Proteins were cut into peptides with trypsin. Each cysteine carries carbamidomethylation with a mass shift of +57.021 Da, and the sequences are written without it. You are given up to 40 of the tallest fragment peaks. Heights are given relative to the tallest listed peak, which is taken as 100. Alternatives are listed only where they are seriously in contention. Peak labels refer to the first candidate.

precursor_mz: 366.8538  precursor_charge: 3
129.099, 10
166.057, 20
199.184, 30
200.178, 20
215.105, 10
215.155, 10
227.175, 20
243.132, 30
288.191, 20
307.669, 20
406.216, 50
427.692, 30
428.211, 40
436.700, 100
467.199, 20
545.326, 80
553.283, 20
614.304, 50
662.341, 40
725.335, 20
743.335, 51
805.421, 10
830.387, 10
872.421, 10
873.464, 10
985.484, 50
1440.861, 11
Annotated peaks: 436.700 -> y8²⁺; 743.335 -> y7; 406.216 -> y4; 614.304 -> y6; 985.484 -> y9; 199.184 -> a2; 243.132 -> int. IE; 427.692 -> y8-H2O²⁺; 227.175 -> b2; 467.199 -> int. EEAH; 725.335 -> y7-H2O; 215.105 -> y2-NH3; 872.421 -> y8
Interpretation: IIEEAHSSGR [almost certain]
PTMs: none | Chemical formula: C45H75N15O17 | Calculated monoisotopic mass: 1097.5465 Da | Matched intensity: 59% | Cleavages seen: 5 of 9 | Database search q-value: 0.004 | Observed mass: 1097.540 Da | Residues the ladder does not order: A5-H6, S7-R10